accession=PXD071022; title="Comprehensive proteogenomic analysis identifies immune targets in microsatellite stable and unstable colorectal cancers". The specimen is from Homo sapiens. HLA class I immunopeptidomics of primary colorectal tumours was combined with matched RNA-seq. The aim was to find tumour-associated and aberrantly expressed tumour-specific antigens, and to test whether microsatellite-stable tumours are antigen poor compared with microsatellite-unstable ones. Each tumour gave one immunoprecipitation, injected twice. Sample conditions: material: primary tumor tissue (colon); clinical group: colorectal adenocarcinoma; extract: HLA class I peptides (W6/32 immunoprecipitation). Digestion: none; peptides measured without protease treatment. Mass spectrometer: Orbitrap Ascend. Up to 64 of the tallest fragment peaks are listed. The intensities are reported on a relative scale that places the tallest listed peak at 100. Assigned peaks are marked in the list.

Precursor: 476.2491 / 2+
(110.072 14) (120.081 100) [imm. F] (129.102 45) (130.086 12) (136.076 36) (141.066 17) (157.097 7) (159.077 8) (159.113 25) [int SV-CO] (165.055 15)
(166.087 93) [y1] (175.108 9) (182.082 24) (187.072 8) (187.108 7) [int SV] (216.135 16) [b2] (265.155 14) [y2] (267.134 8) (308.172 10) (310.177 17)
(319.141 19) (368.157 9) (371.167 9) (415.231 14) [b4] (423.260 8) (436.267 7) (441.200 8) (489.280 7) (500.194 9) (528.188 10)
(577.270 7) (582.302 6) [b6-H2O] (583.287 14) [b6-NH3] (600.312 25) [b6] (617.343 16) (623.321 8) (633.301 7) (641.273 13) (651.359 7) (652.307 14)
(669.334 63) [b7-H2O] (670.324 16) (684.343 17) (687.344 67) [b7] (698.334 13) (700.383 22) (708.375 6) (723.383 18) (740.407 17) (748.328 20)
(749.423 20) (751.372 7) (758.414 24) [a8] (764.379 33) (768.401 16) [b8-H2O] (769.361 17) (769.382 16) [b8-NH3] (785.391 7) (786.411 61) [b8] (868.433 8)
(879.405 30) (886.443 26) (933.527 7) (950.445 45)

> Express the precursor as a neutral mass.
Multiplying (m/z − 1.00728) by 2 gives a neutral mass of 950.484 Da.

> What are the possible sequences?
SKQAGQSVF
Match confidence: 99%
Also possible: none in contention
Probably co-isolated: ADM[Oxidation]GHLKY (2+, m/z 475.72): y1 at 182.082, b2 at 187.072, y2 at 310.177, y3 at 423.260, b5 at 528.188, y5 at 617.343, b6 at 641.273, y6 at 764.379, y7 at 879.405